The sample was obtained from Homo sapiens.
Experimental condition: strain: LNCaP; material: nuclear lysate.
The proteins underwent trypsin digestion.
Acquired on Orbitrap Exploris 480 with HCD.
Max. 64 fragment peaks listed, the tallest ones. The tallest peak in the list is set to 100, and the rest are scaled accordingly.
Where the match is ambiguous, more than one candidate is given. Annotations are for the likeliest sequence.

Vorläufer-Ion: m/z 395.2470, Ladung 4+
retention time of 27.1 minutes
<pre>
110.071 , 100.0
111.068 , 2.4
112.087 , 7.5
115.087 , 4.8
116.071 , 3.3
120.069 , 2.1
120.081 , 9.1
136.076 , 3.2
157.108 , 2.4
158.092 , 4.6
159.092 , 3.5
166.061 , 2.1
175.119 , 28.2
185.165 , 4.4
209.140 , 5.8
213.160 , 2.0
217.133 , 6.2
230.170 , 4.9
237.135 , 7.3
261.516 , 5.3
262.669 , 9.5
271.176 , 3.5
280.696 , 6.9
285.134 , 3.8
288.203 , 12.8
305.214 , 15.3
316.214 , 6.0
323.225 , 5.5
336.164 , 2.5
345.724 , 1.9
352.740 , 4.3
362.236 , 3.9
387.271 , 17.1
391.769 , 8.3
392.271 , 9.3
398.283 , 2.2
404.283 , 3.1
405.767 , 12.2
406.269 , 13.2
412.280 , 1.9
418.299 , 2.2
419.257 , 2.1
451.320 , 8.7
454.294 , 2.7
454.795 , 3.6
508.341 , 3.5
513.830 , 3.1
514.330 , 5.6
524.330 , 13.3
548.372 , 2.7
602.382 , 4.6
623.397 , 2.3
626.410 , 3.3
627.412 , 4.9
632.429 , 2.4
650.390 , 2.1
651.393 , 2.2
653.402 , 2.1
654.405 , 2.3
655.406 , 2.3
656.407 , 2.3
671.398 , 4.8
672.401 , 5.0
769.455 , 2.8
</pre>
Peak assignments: 175.12 y1+ +R, 288.20 y2+ +I, 387.27 y3+ +V, 524.33 y4+ +H, 262.67 y4++, 671.40 y5+ +F, 404.28 b1+ +(tmtpro)-V, 280.70 b2++ +R, 405.77 b4++ +LH, 454.29 b5++ +P, 157.11 y1-H2O+, 158.09 y1-NH3+, 271.18 y2-NH3+, 185.17 int(VI-CO), 209.14 int(HV-CO), 213.16 int(VI), 237.14 int(HV), 285.13 int(FH), 110.07 H immonium, 112.09 R-NH3 immonium, 120.08 F immonium, 305.21 whole tag
Proposed sequence: (tmtpro)-VRLHPFHVIR, probability 99%
PTMs: a TMTpro tag on the N-terminus
Molecular formula: C68[13C]7H121N21[15N]2O14
Calculated monoisotopic mass: 1576.9639 Da
Error: -3.2 ppm
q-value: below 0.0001
Neutral mass: 1576.959 Da
Order not shown by the fragments: L3-H4